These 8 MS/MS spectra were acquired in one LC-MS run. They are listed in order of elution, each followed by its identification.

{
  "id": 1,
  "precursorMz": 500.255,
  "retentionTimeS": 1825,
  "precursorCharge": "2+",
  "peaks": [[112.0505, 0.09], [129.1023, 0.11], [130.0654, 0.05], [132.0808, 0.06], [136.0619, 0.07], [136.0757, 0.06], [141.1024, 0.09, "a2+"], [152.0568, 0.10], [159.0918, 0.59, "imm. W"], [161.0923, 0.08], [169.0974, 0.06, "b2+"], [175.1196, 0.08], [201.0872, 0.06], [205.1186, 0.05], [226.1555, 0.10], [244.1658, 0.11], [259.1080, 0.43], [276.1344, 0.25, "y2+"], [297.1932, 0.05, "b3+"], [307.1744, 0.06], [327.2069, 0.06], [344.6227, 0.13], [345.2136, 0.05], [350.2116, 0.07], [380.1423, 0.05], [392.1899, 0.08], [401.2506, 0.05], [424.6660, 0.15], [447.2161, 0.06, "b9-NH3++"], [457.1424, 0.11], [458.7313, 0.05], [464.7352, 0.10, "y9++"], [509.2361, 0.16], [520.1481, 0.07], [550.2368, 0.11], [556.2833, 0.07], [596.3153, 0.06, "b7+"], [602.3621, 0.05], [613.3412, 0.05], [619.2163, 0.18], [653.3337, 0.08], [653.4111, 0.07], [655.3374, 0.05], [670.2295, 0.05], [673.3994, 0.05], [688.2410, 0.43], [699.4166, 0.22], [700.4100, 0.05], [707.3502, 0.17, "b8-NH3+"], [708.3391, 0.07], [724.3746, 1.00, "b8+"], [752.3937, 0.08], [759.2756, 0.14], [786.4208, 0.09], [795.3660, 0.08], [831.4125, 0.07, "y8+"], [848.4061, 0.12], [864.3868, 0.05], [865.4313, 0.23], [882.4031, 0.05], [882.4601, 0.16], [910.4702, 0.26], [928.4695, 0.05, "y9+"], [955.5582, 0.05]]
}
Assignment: APKAGNGQWA (prob. 0.99)
Protein's organism: Homo sapiens; Precursor neutral mass: 998.495 Da; Residues whose order the peaks leave open: A4-G7, W9-A10

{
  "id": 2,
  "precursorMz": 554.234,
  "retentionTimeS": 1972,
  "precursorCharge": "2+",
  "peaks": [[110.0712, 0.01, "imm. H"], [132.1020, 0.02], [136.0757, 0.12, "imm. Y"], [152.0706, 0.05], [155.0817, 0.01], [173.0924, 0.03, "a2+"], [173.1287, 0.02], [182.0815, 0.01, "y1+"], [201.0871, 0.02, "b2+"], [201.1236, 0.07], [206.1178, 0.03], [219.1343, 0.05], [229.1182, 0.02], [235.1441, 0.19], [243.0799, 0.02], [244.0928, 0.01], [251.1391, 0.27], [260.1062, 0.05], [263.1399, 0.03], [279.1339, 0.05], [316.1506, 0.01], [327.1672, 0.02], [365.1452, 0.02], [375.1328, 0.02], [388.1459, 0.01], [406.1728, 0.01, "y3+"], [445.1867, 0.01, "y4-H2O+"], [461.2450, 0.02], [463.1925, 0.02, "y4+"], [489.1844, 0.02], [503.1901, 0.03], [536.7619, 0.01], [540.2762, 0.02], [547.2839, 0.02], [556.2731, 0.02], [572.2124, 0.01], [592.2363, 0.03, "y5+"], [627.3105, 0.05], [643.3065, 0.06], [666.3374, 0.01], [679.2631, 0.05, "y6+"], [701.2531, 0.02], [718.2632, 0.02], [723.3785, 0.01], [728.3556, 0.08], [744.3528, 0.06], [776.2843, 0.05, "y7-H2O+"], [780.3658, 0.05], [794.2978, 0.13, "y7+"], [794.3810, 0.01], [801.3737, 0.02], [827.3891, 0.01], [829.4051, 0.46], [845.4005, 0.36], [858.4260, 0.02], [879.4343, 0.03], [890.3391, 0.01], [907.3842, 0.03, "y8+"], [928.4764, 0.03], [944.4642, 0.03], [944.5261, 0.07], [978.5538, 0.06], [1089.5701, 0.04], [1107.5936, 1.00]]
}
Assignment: EAIDSEGHSY (prob. 0.90)
Protein's organism: Homo sapiens; Precursor neutral mass: 1106.453 Da; Residues whose order the peaks leave open: E1-A2, H8-S9

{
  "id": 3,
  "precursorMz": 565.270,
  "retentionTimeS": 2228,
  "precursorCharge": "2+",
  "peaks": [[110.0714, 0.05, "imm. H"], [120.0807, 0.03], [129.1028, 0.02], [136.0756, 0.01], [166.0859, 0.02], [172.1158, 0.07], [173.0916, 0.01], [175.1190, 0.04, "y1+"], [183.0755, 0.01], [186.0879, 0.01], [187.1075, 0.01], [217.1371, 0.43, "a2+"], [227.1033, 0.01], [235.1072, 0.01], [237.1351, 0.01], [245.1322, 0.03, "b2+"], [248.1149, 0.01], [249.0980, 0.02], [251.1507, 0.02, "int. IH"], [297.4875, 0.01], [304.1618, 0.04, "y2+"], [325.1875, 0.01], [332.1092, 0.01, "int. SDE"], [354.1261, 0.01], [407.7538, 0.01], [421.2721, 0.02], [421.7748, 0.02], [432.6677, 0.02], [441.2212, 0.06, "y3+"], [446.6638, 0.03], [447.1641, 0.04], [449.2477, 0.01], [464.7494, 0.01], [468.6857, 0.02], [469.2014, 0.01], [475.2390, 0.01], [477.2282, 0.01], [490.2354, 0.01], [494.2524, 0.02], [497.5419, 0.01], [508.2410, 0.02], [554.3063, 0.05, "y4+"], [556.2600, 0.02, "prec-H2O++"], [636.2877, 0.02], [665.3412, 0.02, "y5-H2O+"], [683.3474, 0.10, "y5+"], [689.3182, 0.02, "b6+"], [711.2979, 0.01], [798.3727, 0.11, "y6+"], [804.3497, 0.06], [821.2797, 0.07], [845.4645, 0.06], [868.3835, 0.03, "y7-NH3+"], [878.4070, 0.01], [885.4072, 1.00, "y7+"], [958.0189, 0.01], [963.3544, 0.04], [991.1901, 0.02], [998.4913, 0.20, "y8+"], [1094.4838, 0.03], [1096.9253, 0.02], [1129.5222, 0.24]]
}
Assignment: MISDEIHER (prob. 0.99)
Protein's organism: Homo sapiens; Precursor neutral mass: 1128.525 Da; Residues whose order the peaks leave open: none

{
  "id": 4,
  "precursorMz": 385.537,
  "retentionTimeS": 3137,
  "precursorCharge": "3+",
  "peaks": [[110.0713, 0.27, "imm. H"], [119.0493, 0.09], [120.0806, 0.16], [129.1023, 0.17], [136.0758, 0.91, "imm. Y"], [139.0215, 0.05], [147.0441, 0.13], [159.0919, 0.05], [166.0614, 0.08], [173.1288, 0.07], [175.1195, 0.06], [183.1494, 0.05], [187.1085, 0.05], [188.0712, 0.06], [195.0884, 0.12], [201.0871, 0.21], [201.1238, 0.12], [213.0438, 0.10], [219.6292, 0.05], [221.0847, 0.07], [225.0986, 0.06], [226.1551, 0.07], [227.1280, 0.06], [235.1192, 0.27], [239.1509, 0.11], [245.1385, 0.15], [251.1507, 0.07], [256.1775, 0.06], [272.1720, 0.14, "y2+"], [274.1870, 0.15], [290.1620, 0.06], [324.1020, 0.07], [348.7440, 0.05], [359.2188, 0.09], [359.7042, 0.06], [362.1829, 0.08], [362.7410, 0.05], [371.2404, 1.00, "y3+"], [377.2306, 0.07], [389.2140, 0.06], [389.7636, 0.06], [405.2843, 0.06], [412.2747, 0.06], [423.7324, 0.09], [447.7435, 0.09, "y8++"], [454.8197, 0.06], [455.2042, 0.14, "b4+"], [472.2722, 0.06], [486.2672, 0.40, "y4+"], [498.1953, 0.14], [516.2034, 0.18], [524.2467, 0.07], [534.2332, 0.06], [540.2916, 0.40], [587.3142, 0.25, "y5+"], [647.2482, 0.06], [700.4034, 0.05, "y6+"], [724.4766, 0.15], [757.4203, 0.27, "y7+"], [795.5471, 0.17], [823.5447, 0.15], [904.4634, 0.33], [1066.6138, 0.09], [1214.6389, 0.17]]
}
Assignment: YPHGITDVRP (prob. 0.99)
Protein's organism: Homo sapiens; Precursor neutral mass: 1153.589 Da; Residues whose order the peaks leave open: Y1-P2, R9-P10

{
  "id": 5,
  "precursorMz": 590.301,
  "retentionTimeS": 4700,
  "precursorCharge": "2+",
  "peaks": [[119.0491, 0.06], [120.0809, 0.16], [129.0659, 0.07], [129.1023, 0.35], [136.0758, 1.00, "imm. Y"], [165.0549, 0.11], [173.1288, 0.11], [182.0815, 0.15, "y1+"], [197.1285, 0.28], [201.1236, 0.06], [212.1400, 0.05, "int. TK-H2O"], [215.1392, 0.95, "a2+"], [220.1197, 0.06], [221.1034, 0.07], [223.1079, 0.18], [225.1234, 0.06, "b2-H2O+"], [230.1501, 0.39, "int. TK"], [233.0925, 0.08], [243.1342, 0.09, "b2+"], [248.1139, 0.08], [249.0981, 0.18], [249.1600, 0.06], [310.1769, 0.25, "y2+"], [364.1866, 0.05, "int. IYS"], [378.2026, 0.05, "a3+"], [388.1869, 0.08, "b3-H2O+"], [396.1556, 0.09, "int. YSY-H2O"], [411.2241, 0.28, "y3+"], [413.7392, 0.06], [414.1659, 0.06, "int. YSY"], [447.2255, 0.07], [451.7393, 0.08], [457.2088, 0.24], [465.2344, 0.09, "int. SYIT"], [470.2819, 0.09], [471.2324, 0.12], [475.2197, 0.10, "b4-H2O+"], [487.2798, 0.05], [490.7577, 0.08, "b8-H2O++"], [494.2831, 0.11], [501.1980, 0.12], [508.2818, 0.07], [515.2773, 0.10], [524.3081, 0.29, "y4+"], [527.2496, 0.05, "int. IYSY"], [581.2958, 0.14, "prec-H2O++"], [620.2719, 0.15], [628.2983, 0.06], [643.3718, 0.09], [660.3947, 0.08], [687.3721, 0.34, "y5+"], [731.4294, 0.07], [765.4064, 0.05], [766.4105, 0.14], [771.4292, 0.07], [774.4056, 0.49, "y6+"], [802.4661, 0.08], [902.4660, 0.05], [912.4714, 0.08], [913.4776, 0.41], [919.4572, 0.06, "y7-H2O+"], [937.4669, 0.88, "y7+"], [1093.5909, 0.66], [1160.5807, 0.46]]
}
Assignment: EIYSYITKY (prob. 0.99)
Protein's organism: Homo sapiens; Precursor neutral mass: 1178.587 Da; Residues whose order the peaks leave open: E1-I2

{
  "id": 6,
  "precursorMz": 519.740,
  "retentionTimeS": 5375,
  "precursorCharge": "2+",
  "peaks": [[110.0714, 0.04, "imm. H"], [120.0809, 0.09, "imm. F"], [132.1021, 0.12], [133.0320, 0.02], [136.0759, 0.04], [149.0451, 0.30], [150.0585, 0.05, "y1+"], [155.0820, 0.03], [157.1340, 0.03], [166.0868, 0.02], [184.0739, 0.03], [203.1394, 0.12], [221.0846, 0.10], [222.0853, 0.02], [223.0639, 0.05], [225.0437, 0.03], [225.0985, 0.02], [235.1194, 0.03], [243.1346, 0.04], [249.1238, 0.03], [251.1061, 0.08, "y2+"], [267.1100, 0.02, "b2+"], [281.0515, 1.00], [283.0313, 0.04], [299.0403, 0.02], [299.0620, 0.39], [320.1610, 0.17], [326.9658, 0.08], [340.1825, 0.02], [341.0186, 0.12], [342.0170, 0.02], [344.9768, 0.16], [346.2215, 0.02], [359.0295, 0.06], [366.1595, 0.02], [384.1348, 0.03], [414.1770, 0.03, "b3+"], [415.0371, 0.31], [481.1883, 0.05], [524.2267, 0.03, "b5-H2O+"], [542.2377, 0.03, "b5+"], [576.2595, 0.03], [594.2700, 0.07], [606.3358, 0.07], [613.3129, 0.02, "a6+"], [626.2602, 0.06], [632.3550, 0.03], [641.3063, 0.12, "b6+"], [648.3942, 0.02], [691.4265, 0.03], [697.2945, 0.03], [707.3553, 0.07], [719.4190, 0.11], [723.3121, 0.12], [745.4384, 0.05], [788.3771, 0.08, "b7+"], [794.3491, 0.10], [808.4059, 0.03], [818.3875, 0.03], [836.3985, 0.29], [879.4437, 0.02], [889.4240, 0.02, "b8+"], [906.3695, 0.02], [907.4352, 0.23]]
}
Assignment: EHFAGVFTM (prob. 0.90)
Protein's organism: Homo sapiens; Precursor neutral mass: 1037.465 Da; Residues whose order the peaks leave open: E1-H2, A4-G5

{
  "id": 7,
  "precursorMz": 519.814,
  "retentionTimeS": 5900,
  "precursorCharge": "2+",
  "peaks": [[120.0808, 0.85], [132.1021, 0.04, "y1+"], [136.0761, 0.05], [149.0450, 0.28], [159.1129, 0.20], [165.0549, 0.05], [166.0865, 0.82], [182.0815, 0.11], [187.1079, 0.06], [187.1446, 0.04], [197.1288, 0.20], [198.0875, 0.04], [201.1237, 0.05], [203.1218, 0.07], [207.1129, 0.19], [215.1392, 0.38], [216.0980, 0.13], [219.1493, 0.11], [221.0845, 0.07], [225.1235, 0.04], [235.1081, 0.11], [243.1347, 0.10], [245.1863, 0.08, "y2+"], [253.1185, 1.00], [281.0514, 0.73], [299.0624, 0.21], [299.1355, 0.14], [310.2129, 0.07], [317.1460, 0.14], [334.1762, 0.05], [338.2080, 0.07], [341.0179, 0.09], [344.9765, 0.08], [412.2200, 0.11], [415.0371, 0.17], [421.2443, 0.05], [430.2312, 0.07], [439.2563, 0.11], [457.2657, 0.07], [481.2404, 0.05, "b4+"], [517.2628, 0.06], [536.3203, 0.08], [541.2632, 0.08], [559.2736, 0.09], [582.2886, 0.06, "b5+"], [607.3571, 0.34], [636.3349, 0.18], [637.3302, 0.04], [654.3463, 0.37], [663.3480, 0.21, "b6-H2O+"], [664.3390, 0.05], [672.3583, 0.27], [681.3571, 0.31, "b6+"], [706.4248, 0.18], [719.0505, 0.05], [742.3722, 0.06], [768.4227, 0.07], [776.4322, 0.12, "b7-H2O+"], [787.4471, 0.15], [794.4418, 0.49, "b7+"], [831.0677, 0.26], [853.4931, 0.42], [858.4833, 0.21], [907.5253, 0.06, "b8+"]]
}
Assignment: THEITVLII (prob. 0.90); alternatively VPLGADQILL (prob. 0.10)
The evidence is split between these peptides.
Protein's organism: Homo sapiens; Precursor neutral mass: 1037.613 Da; Residues whose order the peaks leave open: T1-I4
Probable second peptide in the scan: SVFVATFLR, charge 2, m/z 520.30; its peaks: b2+ 187.1079, b3+ 334.1762, y4+ 536.3203, y5+ 607.3571, y6+ 706.4248, y7+ 853.4931

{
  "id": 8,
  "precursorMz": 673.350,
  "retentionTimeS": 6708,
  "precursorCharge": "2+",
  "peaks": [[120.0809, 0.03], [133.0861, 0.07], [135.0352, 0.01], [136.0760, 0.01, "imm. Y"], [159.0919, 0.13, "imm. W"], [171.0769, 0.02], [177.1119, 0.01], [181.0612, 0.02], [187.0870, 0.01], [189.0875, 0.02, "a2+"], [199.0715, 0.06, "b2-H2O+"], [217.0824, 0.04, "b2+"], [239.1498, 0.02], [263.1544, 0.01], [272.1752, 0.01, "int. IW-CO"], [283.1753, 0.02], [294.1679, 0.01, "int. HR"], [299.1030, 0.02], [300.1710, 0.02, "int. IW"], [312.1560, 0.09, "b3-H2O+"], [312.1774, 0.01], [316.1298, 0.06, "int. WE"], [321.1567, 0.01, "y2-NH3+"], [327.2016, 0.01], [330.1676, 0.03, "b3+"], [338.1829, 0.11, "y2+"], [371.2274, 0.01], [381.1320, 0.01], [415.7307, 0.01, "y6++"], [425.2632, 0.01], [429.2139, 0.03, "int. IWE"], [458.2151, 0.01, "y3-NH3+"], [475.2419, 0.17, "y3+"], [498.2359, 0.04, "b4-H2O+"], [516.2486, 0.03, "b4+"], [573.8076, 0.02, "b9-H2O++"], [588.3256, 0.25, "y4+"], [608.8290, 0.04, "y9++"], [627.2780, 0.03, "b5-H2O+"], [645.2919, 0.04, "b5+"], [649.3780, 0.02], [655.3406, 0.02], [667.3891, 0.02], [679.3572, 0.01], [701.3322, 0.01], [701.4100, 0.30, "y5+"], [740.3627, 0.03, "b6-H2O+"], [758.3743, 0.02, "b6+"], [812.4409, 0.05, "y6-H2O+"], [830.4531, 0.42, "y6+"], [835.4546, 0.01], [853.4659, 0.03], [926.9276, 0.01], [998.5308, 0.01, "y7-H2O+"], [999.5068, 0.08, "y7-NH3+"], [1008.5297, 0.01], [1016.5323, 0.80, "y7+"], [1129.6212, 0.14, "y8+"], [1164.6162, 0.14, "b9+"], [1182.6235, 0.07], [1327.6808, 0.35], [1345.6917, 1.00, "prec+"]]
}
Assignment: ESIWEILHRY (prob. 0.99)
Protein's organism: Homo sapiens; Precursor neutral mass: 1344.685 Da; Residues whose order the peaks leave open: none

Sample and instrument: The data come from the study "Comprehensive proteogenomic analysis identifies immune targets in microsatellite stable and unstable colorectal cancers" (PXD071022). Sample organism: Homo sapiens. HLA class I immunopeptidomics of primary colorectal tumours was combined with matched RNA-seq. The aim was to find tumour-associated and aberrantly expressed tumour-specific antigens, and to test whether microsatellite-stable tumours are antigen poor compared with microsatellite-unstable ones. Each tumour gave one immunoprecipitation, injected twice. Experimental condition: material: primary tumor tissue (colon); clinical group: colorectal adenocarcinoma; extract: HLA class I peptides (W6/32 immunoprecipitation). No digest: the peptides were measured without adding a protease. Analysis was carried out on Orbitrap Ascend.